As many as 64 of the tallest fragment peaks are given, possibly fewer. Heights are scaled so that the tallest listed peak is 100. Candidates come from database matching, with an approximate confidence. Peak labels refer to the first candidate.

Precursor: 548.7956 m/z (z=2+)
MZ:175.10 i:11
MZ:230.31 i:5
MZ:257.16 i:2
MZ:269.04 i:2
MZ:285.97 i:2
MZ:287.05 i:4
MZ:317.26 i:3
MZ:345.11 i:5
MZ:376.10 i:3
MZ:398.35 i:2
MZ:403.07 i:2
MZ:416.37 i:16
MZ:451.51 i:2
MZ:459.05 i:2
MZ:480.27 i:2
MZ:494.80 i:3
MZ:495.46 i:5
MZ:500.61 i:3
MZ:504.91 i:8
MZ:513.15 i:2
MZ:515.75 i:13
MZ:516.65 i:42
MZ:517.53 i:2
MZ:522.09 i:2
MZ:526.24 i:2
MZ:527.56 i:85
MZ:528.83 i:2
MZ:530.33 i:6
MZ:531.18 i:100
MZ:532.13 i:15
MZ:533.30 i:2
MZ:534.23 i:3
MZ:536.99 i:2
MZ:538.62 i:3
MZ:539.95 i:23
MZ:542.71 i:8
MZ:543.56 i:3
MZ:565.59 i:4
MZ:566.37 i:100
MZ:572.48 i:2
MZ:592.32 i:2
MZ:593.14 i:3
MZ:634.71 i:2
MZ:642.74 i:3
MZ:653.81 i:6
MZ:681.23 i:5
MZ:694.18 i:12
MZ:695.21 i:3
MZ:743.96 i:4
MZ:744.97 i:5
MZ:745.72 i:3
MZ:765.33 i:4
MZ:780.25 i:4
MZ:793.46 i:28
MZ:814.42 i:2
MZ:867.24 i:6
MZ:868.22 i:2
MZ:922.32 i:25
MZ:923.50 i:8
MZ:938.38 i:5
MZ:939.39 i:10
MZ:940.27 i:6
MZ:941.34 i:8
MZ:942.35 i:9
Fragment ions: 175.10 -> y1 | 287.05 -> y2-NH3 | 317.26 -> b1 | 398.35 -> b2-H2O | 416.37 -> b2 | 531.18 -> b3 | 532.13 -> b3 iso1 | 539.95 -> prec-H2O^2 | 566.37 -> y4 | 681.23 -> y5 | 694.18 -> b4 | 695.21 -> b4 iso1 | 780.25 -> y6 | 793.46 -> b5 | 922.32 -> b6 | 923.50 -> b6 iso1
Peptide: (tmt)-SVDYVER - almost certain
PTMs: a TMT 6/10/11-plex tag on the N-terminus
Formula: C45[13C]4H78N11[15N]O16
Theoretical neutral mass: 1095.5763 Da
Precursor error: +0.3 ppm
Explained intensity: 54%
Precursor neutral mass: 1095.577 Da
Termini: one end was not made by the enzyme

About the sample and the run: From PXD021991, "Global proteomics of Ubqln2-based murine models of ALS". The study covers Homo sapiens and Mus musculus. Protein digestion was performed with trypsin. The fragmentation method was CID. Fragments were measured at unit resolution, so match them within 0.5 m/z.